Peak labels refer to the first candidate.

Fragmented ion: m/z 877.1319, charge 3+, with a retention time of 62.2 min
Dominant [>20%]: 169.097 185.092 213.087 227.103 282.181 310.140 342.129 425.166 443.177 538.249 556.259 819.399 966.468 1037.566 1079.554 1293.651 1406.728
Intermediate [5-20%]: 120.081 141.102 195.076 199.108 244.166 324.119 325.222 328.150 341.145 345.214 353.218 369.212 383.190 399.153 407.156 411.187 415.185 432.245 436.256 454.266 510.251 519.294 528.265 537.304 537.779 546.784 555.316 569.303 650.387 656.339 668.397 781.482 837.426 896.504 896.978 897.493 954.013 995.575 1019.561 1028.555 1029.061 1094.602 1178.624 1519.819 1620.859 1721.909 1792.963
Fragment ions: y2 244.166 | y3 345.214 | y4 432.245 | y5 569.303 | y6 656.339 | y7 819.399 | y8 966.468 | y9 1079.554 | y10 1178.624 | y11 1293.651 | y12 1406.728 | y13 1519.819 | y14 1620.859 | y15 1721.909 | y16 1792.963 | y16++ 896.978 | y19++ 1037.566 | b2 213.087 | b3 342.129 | b4 443.177 | b5 556.259 | b8 837.426 | y19-H2O++ 1028.555 | y19-NH3++ 1029.061 | b2-H2O 195.076 | b3-H2O 324.119 | b4-H2O 425.166 | b5-H2O 538.249 | a2 185.092 | a4 415.185 | a5 528.265 | int PA-CO 141.102 | int PA 169.097 | int TP 199.108 | int PE 227.103 | int LPA 282.181 | int PET-H2O 310.140 | int PET 328.150 | int PAIA 353.218 | int PAIAT 454.266 | int PAIATT 555.316 | imm(F) 120.081
Sequence: DPETLPAIATTLIDVLFYSHSTPK, 99%
Modified residues: none; Precursor mass error: +2.0 ppm; Species: Homo sapiens; Measured neutral mass: 2628.374 Da

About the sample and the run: Sample from Homo sapiens. Fragment ions were generated by HCD.